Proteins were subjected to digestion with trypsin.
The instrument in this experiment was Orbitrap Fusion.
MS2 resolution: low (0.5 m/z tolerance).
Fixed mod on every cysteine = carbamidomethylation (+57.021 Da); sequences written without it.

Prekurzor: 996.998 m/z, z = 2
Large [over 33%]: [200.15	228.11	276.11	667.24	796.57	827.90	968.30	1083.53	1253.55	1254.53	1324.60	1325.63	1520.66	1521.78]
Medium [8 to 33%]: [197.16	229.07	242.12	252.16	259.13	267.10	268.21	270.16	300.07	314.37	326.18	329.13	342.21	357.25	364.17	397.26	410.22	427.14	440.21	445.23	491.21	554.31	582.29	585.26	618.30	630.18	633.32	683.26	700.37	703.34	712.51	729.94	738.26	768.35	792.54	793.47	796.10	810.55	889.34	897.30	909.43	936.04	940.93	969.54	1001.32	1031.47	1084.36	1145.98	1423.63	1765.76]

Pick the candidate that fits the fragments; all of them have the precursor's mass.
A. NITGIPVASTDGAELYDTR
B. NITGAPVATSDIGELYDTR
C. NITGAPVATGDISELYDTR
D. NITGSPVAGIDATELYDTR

Option D: NITGSPVAGIDATELYDTR. Matched ions (b and y): 7 for A, 8 for B, 8 for C and 15 for D.

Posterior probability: 99%
Peak labels:
mz,ion
276.11,y2 +TR
554.31,y4 +YD
667.24,y5 +L
796.57,y6 +E
897.30,y7 +T
968.30,y8 +A
1083.53,y9 +D
1253.55,y11 +GI
1324.60,y12 +A
1423.63,y13 +V
1520.66,y14 +P
1765.76,y17 +TGS
228.11,b2 +NI
329.13,b3 +T
259.13,y2-NH3
200.15,a2
445.23,a5
712.51,y13 2+ or a8
1084.36,y9 13C
1254.53,y11 13C
1325.63,y12 13C
1521.78,y14 13C